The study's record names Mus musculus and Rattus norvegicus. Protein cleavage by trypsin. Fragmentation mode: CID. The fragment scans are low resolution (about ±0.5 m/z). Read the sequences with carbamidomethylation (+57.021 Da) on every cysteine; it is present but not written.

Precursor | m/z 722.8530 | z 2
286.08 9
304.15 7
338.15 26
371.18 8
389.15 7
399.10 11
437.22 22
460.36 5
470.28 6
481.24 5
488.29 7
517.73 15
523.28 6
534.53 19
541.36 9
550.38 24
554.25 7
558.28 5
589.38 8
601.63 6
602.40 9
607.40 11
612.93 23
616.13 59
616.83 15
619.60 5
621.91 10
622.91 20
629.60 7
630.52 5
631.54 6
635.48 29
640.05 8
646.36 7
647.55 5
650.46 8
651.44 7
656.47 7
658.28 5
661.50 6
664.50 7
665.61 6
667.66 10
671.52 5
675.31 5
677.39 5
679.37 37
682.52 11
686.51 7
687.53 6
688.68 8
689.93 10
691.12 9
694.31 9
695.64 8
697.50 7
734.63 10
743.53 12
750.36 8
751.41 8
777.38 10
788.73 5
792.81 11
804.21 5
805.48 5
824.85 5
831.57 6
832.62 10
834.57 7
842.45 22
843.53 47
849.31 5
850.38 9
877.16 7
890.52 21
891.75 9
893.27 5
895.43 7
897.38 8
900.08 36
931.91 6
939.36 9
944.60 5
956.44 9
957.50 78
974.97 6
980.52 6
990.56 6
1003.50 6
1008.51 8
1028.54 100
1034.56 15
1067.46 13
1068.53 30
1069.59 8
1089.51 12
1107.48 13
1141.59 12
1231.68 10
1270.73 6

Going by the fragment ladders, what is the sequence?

With m/z 722.8530 and charge 2+, the precursor has a neutral mass of 1443.691 Da.

y ladder from the C-terminus, baseline water + proton = 19.018:
y2 338.15: +319.13 = perhaps R + Y (order unknown)
y3 437.22: +99.07 = V
y4 550.38: +113.16 = L/I
y5 679.37: +128.99 = E
y6 842.45: +163.08 = Y
y7 957.50: +115.05 = possibly D
y8 1028.54: +71.04 = A
y9 1141.59: +113.05 = L/I
MH+ - last y ion: 303.11 = perhaps F + R, or M(+15.99) + R (order unknown)

In the b series, reading runs from the N-terminus and begins at a proton (1.007):
b ion 304.15: +303.14 = perhaps F + R, or M(+15.99) + R (order unknown)
b ion 488.29: +184.14 = perhaps A + L/I, or P + S (order unknown)
b ion 895.43: +407.14 = a gap of unknown composition
b ion 1008.51: +113.08 = L/I
b ion 1107.48: +98.97 = V
b ion 1270.73: +163.25 = Y
MH+ - H2O - last b ion: 155.96 = R

Partial sequence: (303.14 Da)LA(115.05 Da)YELVYR. Leu and Ile weigh the same, so both are written L.

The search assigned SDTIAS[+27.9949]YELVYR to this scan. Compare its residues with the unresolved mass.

303.14 Da is SDT, whose residues add up to 303.107.
115.05 Da is S[+27.9949], whose residues add up to 115.027.
Whole peptide: calculated 1443.688 Da, measured 1443.691.

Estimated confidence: 90%
Peak identities:
1028.54,y8
957.50,y7
679.37,y5
338.15,y2
550.38,y4
842.45,y6
437.22,y3
1107.48,b10
1089.51,b10-18
1141.59,y9
399.10,b4-18
621.91,y10(2+)
286.08,b3-18
1008.51,b9
304.15,b3
488.29,b5
895.43,b8
389.15,a4
1270.73,b11